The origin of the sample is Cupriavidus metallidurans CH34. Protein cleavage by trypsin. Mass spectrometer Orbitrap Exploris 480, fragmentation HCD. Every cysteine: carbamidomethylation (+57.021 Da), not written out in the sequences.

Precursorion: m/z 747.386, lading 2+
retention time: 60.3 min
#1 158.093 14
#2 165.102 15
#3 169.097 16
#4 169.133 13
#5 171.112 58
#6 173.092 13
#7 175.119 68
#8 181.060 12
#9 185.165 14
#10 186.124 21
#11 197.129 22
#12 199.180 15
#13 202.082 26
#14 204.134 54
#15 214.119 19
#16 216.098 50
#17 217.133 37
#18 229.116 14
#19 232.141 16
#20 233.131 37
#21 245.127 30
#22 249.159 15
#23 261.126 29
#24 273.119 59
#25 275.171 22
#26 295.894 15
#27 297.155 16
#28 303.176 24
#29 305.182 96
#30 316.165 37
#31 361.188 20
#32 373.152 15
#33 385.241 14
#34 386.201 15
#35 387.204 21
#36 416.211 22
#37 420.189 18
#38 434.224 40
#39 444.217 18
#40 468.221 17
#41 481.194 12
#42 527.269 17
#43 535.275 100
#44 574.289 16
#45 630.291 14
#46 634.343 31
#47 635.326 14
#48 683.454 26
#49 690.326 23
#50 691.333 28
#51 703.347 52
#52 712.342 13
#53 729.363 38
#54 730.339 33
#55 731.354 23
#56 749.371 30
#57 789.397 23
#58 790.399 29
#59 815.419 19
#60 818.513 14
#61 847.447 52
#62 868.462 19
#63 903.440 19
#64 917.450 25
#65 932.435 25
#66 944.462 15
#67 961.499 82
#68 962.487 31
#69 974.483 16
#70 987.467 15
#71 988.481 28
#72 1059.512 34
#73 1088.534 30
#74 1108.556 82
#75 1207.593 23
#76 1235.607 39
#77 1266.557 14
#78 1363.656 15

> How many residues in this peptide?
The peptide is 14 residues long.

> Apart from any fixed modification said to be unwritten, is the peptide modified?
None to report.

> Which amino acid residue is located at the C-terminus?
Lysine (K).

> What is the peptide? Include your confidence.
IGSQFNVNVTETGK 99%

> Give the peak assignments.
y2 (204.13); y3 (305.18); y4 (434.22); y5 (535.28); y6 (634.34); y8 (847.45); y9 (961.50); y10 (1108.56); b2 (171.11); b4 (386.20); y2-H2O (186.12); y4-H2O (416.21); y7-NH3 (731.35); y9-NH3 (944.46); y13-NH3 (1363.66); b6-NH3 (630.29); b7-NH3 (729.36); int. GSQ (273.12); int. FNV (361.19); int. GSQF (420.19)

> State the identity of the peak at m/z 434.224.
At m/z 434.224 the ion is y4, which denotes the last 4 residues (ETGK), charge 1+.

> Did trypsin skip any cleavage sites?
Zero.

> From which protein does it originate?
Uncharacterized protein (Rmet_5409, Q1LC58), residues 213 to 226.

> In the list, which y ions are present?
y2, y3, y4, y5, y6, y8, y9 and y10.